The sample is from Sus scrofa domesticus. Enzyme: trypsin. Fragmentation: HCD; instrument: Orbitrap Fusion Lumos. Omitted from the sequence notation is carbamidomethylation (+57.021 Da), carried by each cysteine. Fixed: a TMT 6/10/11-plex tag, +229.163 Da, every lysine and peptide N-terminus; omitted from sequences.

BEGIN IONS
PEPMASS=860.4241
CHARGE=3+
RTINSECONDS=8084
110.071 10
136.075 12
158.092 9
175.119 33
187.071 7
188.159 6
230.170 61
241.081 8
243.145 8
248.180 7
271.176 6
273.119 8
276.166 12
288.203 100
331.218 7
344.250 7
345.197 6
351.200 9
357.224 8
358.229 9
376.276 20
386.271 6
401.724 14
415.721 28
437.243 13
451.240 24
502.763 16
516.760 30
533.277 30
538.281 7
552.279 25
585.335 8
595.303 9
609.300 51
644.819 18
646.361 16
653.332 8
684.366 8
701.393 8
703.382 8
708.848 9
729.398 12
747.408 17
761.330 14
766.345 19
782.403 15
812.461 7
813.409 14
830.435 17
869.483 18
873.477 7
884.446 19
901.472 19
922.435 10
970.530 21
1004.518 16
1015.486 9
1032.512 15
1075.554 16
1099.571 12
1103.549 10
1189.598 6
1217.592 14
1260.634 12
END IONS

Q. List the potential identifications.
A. RWEEAMANAQETGNLVM(ox)DIR, 99%

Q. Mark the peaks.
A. 175.119 y1, 288.203 y2, 386.271 b1, 701.393 b3, 351.200 b3++, 830.435 b4, 415.721 b4++, 901.472 b5, 451.240 b5++, 1032.512 b6, 516.760 b6++, 1103.549 b7, 552.279 b7++, 1217.592 b8, 609.300 b8++, 644.819 b9++, 708.848 b10++, 158.092 y1-NH3, 271.176 y2-NH3, 585.335 y5-CH4SO, 812.461 y7-CH4SO, 869.483 y8-CH4SO, 970.530 y9-CH4SO, 1099.571 y10-CH4SO, 684.366 b3-NH3, 813.409 b4-NH3, 884.446 b5-NH3, 873.477 a5, 1004.518 a6, 1075.554 a7, 1189.598 a8, 273.119 int(TGN), 230.170 intact tag

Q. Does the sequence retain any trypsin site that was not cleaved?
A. 1; cleavage was missed after R1.

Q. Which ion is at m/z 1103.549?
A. At m/z 1103.549: b7, corresponding to the first 7 residues (RWEEAMA), charge 1+.

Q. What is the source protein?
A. LIM domain 7 (LMO7, A0A8D1NKD2), residues 1051 to 1070 (not unique: other genes encoding it, 17).

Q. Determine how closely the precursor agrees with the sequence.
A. The error is +1.3 ppm, given a calculated m/z of 860.4230.